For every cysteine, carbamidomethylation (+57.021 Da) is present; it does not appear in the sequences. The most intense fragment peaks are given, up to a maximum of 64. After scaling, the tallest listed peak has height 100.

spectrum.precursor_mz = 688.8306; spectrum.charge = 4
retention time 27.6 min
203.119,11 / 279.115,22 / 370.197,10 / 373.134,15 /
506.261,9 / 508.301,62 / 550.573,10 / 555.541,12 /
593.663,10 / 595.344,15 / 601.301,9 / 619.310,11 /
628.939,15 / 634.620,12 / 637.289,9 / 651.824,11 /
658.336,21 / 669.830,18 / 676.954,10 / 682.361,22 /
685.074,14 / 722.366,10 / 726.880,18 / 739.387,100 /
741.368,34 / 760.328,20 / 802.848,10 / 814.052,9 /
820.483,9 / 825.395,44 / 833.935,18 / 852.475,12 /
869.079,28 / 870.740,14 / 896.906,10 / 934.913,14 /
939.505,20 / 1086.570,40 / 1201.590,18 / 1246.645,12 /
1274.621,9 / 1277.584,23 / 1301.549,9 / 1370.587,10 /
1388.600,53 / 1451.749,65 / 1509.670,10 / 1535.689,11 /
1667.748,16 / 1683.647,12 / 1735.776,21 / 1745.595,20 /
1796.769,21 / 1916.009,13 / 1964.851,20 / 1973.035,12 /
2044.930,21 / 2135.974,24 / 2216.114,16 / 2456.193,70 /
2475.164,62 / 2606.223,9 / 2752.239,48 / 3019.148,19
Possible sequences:
  FMEENEGHIVDIHDFSLGSSPHVR 0.90
Modifications: none | Elemental formula: C120H178N34O39S | Theoretical neutral mass: 2751.2711 Da | Explained intensity: 48% | Bond coverage: 14 of 23 | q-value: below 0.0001 | Precursor neutral mass: 2751.293 Da | Residues the ladder does not order: N5-E6, H8-D11, P21-R24
Ions assigned:
| m/z | ion |
|---|---|
| 508.301 | y4 |
| 682.361 | y6 |
| 739.387 | y7 |
| 370.197 | y7++ |
| 852.475 | y8 |
| 939.505 | y9 |
| 1086.570 | y10 |
| 1201.590 | y11 |
| 601.301 | y11++ |
| 669.830 | y12++ |
| 1451.749 | y13 |
| 1916.009 | y17 |
| 1973.035 | y18 |
| 658.336 | y18+++ |
| 2216.114 | y20 |
| 825.395 | y22+++ |
| 869.079 | y23+++ |
| 279.115 | b2 |
| 1301.549 | b11 |
| 722.366 | y7-NH3 |
| 2456.193 | y22-H2O |
| 1796.769 | b15-NH3 |
| 373.134 | EEN internal |

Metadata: The analysed material came from Homo sapiens. Proteolysis was carried out with trypsin. Analysis was carried out on maXis.